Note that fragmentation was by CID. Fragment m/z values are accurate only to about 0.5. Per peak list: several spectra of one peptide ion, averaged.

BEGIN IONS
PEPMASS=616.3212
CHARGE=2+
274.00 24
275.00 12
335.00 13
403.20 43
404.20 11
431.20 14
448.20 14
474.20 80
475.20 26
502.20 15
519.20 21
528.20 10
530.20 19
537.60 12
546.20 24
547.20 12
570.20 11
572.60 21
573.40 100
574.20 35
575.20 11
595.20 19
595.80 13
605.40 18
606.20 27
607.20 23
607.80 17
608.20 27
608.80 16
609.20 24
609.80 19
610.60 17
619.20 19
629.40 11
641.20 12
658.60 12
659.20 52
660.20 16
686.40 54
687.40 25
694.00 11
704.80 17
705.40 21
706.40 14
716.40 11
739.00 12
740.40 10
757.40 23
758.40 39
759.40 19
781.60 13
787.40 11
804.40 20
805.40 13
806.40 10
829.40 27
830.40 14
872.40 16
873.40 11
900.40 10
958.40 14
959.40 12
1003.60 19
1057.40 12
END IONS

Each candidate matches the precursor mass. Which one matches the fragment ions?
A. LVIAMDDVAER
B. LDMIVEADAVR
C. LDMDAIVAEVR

LDMDAIVAEVR, choice C. Series b and y, matched ions: 5 for A, 9 for B and 15 for C.

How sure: 99%
Explained peaks:
403.20,y3+ +EVR
474.20,y4+ +A
573.40,y5+ +V
686.40,y6+ +I
757.40,y7+ +A
872.40,y8+ +D
1003.60,y9+ +M
502.20,y9++
475.20,b4+
546.20,b5+ +A
659.20,b6+ +I
758.40,b7+ +V
829.40,b8+ +A
958.40,b9+ +E
528.20,b5-H2O+
740.40,y7-NH3+ or b7-H2O+
404.20,y3+ isotope
660.20,b6+ isotope
687.40,y6+ isotope
759.40,b7+ isotope
830.40,b8+ isotope
873.40,y8+ isotope